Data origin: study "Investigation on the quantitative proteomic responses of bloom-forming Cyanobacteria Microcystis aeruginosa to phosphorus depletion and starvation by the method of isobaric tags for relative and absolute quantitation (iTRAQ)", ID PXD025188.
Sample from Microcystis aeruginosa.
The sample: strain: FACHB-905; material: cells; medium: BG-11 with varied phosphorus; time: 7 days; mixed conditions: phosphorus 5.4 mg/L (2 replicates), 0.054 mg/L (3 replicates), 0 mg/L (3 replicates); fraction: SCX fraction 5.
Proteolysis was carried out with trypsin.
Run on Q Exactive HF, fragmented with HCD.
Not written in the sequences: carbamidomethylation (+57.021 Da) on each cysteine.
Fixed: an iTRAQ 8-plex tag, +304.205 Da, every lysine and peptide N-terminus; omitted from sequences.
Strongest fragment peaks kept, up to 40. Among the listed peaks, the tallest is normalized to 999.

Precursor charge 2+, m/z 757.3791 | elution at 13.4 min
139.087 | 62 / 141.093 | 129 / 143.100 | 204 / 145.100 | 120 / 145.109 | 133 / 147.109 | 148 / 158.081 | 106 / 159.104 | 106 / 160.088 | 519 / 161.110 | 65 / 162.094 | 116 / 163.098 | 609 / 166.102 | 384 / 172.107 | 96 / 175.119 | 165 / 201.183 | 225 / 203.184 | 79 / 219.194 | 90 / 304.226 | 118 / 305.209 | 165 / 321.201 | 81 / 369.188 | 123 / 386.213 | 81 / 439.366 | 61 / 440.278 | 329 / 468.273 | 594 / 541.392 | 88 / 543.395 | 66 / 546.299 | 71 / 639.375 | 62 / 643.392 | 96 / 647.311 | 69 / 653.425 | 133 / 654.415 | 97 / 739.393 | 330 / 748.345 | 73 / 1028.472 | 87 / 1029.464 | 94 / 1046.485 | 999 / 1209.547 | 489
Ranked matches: {"YPSNTSSSPNR": 0.99}
Modified residues: only the fixed ones; Formula: C56[13C]7H100N19[15N]O23; Calculated monoisotopic mass: 1512.7475 Da; Precursor error: -2.6 ppm; Explained intensity: 35%; Cleavages seen: 4 of 10; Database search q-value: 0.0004; Taxon: Microcystis aeruginosa; Order not fixed by the main ion series: P2-T5, P9-N10
Peak labels: 175.119: y1, 305.209: whole tag, 369.188: y3-NH3, 386.213: y3, 440.278: a1, 468.273: b1, 647.311: y6, 1028.472: y10-H2O, 1029.464: y10-NH3, 1046.485: y10